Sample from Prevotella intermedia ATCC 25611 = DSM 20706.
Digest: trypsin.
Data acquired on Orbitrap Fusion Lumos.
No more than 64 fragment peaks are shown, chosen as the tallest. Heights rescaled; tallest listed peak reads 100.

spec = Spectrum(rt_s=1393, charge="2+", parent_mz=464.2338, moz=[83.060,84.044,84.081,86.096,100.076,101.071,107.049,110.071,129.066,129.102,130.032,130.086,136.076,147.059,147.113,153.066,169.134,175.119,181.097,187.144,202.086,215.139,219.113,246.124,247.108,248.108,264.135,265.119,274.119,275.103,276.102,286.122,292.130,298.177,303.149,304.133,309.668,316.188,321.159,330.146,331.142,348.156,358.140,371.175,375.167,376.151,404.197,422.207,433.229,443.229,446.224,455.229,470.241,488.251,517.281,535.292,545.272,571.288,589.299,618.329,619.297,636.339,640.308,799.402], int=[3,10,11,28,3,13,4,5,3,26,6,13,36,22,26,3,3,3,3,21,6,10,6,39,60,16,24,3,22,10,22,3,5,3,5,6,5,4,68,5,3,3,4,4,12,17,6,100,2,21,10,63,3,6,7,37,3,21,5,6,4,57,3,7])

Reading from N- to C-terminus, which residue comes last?
Lysine, i.e. K.

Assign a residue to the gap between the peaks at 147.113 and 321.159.
For a gap of 174.046, the match is cysteine (C) with propionamide, with residue mass 174.046.

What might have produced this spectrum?
QYTLTC[Propionamide]K - 0.90

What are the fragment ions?
imm Q-NH3 (84.044) | imm K-NH3 (84.081) | imm L/I (86.096) | a1 (101.071) | y1-H2O (129.102) | y1-NH3 (130.086) | imm Y (136.076) | y1 (147.113) | int. TL-CO (187.144) | int. TL (215.139) | int. YT-H2O (247.108) | int. TC[Propionamide]-CO (248.108) | a2 (264.135) | int. YT (265.119) | b2-H2O (274.119) | b2-NH3 (275.103) | int. TC[Propionamide] (276.102) | b2 (292.130) | int. TLT-H2O (298.177) | y2-H2O (303.149) | y2-NH3 (304.133) | y5-H2O^2 (309.668) | int. TLT (316.188) | y2 (321.159) | b3-H2O (375.167) | b3-NH3 (376.151) | y3-H2O (404.197) | y3 (422.207) | prec-H2O^2 (455.229) | b4-H2O (488.251) | y4-H2O (517.281) | y4 (535.292) | b5-H2O (589.299) | y5-H2O (618.329) | y5 (636.339) | y6 (799.402)

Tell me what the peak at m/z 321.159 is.
The ion observed at m/z 321.159 is y2. It represents the last 2 residues (CK), charge 1+.

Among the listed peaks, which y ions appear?
y1, y2, y3, y4, y5 and y6.

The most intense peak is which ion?
The signal at m/z 422.207 corresponds to y3, namely the last 3 residues (TCK), charge 1+.